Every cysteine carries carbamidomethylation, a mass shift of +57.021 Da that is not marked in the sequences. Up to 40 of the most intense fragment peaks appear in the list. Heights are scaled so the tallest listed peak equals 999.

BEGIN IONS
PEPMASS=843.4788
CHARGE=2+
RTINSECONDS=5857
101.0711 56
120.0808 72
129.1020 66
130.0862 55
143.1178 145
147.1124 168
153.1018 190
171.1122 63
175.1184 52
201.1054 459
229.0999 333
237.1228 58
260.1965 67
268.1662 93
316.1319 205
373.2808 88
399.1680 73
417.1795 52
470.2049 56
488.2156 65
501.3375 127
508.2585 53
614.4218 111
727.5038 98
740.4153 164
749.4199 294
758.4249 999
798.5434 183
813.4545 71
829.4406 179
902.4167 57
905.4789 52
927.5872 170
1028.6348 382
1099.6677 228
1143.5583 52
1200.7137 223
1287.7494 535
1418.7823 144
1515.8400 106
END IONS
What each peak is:
- imm. Q, 101.0711
- y1-18, 129.1020
- y1-17, 130.0862
- a2, 143.1178
- y1, 147.1124
- b2-18, 153.1018
- b2, 171.1122
- int. PM-28, 201.1054
- int. PM, 229.0999
- y2, 260.1965
- b3, 268.1662
- int. PMS, 316.1319
- y3, 373.2808
- int. PMST, 417.1795
- int. PMSTA, 488.2156
- y4, 501.3375
- y5, 614.4218
- y6, 727.5038
- y14-18(2+), 749.4199
- y14(2+), 758.4249
- y7, 798.5434
- y8, 927.5872
- y9, 1028.6348
- y10, 1099.6677
- y11, 1200.7137
- y12, 1287.7494
- y13, 1418.7823
- y14, 1515.8400
Top candidate: GIPMSTATEALIQLIK (secure)
PTMs: none
Formula: C75H132N18O23S
Mass error: -0.2 ppm
Intensity explained: 86%
Measured neutral mass: 1684.943 Da

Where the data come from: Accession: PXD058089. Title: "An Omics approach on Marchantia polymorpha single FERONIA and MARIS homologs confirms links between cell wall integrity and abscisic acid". Sample: Marchantia polymorpha. Experimental condition: run type: fraction series; material: thallus with rhizoids; pooled conditions: Tak-1, Tak-2, Mpfer-1, Mpmri-1; extract: strong cation exchange fractionation; fraction: SCX fraction 8. Protein digestion was performed with trypsin. MS2 spectra: HCD, acquired on Q Exactive Plus.